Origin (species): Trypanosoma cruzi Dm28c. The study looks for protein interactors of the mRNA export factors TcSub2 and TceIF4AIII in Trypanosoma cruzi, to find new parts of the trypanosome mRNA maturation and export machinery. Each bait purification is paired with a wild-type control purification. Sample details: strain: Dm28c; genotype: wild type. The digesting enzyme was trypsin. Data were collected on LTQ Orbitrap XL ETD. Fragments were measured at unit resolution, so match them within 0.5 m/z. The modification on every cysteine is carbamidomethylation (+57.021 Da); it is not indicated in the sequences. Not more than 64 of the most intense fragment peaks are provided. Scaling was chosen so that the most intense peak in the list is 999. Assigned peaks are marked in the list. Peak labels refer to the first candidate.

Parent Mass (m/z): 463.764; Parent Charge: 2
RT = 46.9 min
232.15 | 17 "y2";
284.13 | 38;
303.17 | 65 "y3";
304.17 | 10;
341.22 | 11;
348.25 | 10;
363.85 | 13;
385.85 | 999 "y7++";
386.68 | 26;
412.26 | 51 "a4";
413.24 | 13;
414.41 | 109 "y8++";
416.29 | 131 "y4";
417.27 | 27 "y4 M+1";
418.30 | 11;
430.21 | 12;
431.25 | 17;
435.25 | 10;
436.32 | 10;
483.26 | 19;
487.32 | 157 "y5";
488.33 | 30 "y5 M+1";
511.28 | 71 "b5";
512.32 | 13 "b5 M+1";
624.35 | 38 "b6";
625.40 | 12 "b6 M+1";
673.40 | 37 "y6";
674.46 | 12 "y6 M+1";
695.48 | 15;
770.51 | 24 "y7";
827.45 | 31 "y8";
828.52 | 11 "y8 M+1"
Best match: VGPWAIAGR
Estimated confidence: confident
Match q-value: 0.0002 | Observed mass: 925.513 Da | Residues the ladder does not order: G8-R9